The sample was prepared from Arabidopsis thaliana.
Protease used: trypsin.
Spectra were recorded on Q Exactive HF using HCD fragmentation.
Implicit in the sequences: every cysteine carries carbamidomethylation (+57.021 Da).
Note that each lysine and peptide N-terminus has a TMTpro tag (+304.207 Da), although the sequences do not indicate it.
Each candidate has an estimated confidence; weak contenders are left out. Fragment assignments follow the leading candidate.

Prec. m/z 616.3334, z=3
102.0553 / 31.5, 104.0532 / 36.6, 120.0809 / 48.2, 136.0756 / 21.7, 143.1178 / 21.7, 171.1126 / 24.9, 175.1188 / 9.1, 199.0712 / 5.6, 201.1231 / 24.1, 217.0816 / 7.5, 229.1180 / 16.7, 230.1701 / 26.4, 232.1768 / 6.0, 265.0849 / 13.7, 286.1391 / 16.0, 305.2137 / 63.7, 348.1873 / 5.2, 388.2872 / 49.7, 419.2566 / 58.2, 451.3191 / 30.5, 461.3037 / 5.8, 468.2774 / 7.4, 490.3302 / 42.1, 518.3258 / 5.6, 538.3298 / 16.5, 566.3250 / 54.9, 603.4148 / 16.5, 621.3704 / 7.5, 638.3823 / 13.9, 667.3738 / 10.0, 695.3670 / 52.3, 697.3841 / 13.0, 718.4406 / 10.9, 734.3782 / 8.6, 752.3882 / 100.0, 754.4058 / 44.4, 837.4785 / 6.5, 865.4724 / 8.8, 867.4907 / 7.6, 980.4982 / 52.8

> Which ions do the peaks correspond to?
y2 = 265.0849 | y3 = 697.3841 | y4 = 754.4058 | y5 = 867.4907 | b1 = 419.2566 | b2 = 566.3250 | b3 = 695.3670 | b4 = 752.3882 | b5 = 865.4724 | b6 = 980.4982 | b4-H2O = 734.3782 | a2 = 538.3298 | a3 = 667.3738 | a5 = 837.4785 | internal GL-CO = 143.1178 | internal GL = 171.1126 | internal LD-CO = 201.1231 | internal LD = 229.1180 | internal GLD = 286.1391 | internal GK = 490.3302 | internal LGK = 603.4148 | internal GKM = 621.3704 | internal DLGK = 718.4406 | imm. E = 102.0553 | imm. M = 104.0532 | imm. F = 120.0809 | tag ion = 305.2137

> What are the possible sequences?
NFEGLDLGKMD
Posterior probability: 0.99

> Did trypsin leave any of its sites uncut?
1 missed, following K9.

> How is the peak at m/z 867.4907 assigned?
mz=867.4907; ion=y5; description=the last 5 residues (LGKMD), charge 1+